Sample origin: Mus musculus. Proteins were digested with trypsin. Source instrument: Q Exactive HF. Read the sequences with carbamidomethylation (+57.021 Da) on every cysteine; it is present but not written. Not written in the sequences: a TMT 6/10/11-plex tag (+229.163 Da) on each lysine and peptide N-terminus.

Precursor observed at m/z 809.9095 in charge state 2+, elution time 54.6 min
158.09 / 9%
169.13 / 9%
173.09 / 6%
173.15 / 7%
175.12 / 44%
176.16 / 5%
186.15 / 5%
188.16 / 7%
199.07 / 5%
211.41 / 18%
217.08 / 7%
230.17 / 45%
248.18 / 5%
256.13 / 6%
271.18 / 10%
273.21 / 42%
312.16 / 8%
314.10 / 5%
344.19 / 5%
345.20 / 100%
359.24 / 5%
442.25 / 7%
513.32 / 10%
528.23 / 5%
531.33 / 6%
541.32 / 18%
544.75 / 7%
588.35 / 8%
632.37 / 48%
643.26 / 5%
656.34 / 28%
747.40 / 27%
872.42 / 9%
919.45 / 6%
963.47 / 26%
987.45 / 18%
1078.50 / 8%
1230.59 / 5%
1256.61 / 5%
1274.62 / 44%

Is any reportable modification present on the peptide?
None.

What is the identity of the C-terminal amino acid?
That is arginine (R).

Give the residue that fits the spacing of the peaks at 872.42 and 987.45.
The step is 115.03; aspartate (D) has residue mass 115.03 and matches it.

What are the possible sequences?
DPVDTDDTATALR (99%)

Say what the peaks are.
{"158.09": "y1-NH3", "173.09": "internal-TA", "175.12": "y1", "199.07": "internal-DT-H2O", "217.08": "internal-DT", "230.17": "tag ion", "271.18": "y2-NH3", "312.16": "internal-PVD", "345.20": "b1", "359.24": "y3", "442.25": "b2", "513.32": "a3", "528.23": "internal-PVDTD", "531.33": "y5", "541.32": "b3", "632.37": "y6", "643.26": "internal-PVDTDD", "656.34": "b4", "747.40": "y7", "872.42": "b6", "963.47": "y9", "987.45": "b7", "1078.50": "y10", "1256.61": "y12-H2O", "1274.62": "y12"}

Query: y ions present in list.
y1, y3, y5, y6, y7, y9, y10 and y12.

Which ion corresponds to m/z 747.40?
The signal at m/z 747.40 corresponds to y7, namely the last 7 residues (DTATALR), charge 1+.